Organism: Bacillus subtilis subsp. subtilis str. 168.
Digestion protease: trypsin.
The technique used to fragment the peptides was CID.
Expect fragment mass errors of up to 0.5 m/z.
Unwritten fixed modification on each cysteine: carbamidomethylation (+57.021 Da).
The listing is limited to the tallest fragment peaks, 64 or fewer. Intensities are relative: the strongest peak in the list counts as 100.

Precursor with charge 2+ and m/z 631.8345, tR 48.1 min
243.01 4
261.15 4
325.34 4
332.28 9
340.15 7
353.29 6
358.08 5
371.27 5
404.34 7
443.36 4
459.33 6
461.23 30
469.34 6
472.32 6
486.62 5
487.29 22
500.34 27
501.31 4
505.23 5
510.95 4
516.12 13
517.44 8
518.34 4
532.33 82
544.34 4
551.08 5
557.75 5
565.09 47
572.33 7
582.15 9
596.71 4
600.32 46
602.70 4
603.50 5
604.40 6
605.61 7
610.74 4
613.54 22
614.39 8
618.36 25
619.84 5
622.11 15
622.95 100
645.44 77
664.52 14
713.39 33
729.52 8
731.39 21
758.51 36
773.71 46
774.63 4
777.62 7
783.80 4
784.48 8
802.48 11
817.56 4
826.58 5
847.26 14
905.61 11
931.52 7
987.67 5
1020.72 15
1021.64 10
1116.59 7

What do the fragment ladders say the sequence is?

The uncharged mass of the precursor at m/z 631.8345 (2+) is 1261.654 Da.

y ladder as read from the C-terminus, with water plus a proton (19.018) as the base:
y ion 332.28: +313.26 = an open gap
y ion 461.23: +128.95 = E
y ion 532.33: +71.10 = A
y ion 645.44: +113.11 = L/I
y ion 758.51: +113.07 = L/I
y ion 905.61: +147.10 = F
y ion 1020.72: +115.11 = D
Last y -> MH+ (whole peptide): 241.94 = a gap (could be E + L/I, or K/Q + N, in either order)

b ions read from the N-terminal end; the starting point is a proton (1.007):
b ion 358.08: +357.07 = an open gap
b ion 505.23: +147.15 = F
b ion 618.36: +113.13 = L/I
b ion 731.39: +113.03 = L/I
b ion 802.48: +71.09 = A
b ion 931.52: +129.04 = E
b ion 1116.59: +185.07 = a gap (could be A + N, or G + K/Q, in either order)
Going from the last b ion to the whole peptide (MH+ minus water): 128.06 = K/Q

From these steps alone: <gap 241.94>DFLLAE<gap 185.07>(K/Q). I and L are not distinguished.

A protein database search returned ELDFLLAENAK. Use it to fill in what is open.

- EL: calculated 242.127, observed 241.94
- NA: calculated 185.080, observed 185.07
The peptide's calculated mass is 1261.655 Da.

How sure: confident, 99%
Marked peaks: y3 332.28, y4 461.23, y5 532.33, y6 645.44, y7 758.51, y8 905.61, y9 1020.72, y9²⁺ 510.95, b3 358.08, b4 505.23, b5 618.36, b6 731.39, b7 802.48, b8 931.52, b10 1116.59, y4-H2O 443.36, b3-H2O 340.15, b4-H2O 487.29, b5-H2O 600.32, b6-H2O 713.39, b7-H2O 784.48, parent-H2O²⁺ 622.95, y9 iso1 1021.64